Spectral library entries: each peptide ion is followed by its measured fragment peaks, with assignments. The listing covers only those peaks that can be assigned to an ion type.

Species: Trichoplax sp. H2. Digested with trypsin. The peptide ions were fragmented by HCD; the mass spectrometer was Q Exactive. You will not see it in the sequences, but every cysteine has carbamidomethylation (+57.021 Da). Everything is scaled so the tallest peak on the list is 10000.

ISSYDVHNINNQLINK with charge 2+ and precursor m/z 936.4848
129.102/3503 (y1-H2O)
136.075/1058 (Y immonium)
147.112/3897 (y1)
173.128/892 (a2)
215.103/744 (int DV)
244.128/3567 (y2-NH3)
261.155/10000 (y2)
374.239/4117 (y3)
453.160/902 (int SSYD)
487.324/1534 (y4)
693.324/3025 (b12²⁺)
802.369/3164 (b7)
836.416/1056 (y14²⁺)
843.471/3812 (y7)
916.417/1714 (b8)
927.979/1508 (prec-NH3²⁺)
1029.505/1055 (b9)
1030.504/1157 (b9 isotope)
1070.600/3221 (y9)
1207.649/3777 (y10)
1498.738/1079 (b13)
ID confidence: confident, 99%

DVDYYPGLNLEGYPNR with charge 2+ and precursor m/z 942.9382
136.076/3110 (Y immonium)
175.120/499 (y1)
187.107/1342 (a2)
215.103/1284 (b2)
251.102/1510 (int DY-CO)
279.096/479 (int DY)
330.129/5796 (b3)
386.215/1681 (y3)
465.199/1255 (a4)
493.192/1276 (b4)
606.301/1229 (y5)
615.318/1605 (y11²⁺)
962.469/721 (y8)
1229.625/10000 (y11)
1392.685/595 (y12)
ID confidence: confident, 99%